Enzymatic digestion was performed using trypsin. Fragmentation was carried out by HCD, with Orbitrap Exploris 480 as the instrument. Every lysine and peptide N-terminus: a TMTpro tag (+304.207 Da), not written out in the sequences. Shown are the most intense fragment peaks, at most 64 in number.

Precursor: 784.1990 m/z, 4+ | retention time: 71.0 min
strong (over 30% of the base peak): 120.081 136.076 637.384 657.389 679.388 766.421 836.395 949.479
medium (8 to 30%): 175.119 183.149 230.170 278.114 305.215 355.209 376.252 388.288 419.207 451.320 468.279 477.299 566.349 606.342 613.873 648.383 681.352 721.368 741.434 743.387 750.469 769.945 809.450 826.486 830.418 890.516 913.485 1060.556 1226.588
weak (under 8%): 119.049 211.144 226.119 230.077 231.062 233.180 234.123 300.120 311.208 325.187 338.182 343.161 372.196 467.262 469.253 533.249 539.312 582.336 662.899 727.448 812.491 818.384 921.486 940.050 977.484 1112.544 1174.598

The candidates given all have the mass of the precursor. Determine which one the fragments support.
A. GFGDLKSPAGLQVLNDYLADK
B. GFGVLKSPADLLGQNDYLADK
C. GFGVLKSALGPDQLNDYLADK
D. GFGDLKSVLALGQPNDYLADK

A, namely GFGDLKSPAGLQVLNDYLADK. Matched ions (b and y): 12 for A, 4 for B, 5 for C and 7 for D.

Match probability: 99%
Annotated peaks:
| m/z | ion |
|---|---|
| 451.32 | y1 |
| 566.35 | y2 |
| 637.38 | y3 |
| 750.47 | y4 |
| 681.35 | b4 |
| 613.87 | b6++ |
| 657.39 | b7++ |
| 741.43 | b9++ |
| 769.95 | b10++ |
| 826.49 | b11++ |
| 890.52 | b12++ |
| 940.05 | b13++ |
| 648.38 | b7-H2O++ |
| 226.12 | PAG internal |
| 230.08 | ND internal |
| 343.16 | LND internal |
| 467.26 | PAGLQ internal |
| 120.08 | imm(F) |
| 136.08 | imm(Y) |
| 305.22 | intact tag |